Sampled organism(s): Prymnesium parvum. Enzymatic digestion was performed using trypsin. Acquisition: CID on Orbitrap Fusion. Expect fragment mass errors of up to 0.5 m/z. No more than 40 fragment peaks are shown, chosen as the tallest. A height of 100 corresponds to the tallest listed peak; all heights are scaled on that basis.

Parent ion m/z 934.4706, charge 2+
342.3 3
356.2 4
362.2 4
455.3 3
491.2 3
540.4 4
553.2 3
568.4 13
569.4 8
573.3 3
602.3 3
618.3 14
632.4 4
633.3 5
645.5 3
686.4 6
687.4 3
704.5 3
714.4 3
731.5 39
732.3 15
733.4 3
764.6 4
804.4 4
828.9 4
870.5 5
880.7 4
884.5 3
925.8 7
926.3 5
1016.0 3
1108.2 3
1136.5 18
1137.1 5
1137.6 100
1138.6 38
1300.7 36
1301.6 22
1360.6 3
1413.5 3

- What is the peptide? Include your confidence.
  1. VLELLYPNGGYSAETGGK [99%]

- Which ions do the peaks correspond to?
  b3 (342.3), y4 (362.2), b4 (455.3), y5 (491.2), a5 (540.4), b5 (568.4), y7-NH3 (632.4), b6-NH3 (714.4), b6 (731.5), b6 iso1 (732.3), y12 (1137.6), y12 iso1 (1138.6), y13 (1300.7), y13 iso1 (1301.6)

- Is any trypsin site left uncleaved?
  None were missed.

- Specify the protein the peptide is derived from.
  Presequence protease, mitochondrial (AB1Y20_003221, A0AB34JBL3), residues 173 to 190.

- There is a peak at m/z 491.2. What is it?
  Peak at m/z 491.2, assigned y5: the last 5 residues (ETGGK), charge 1+.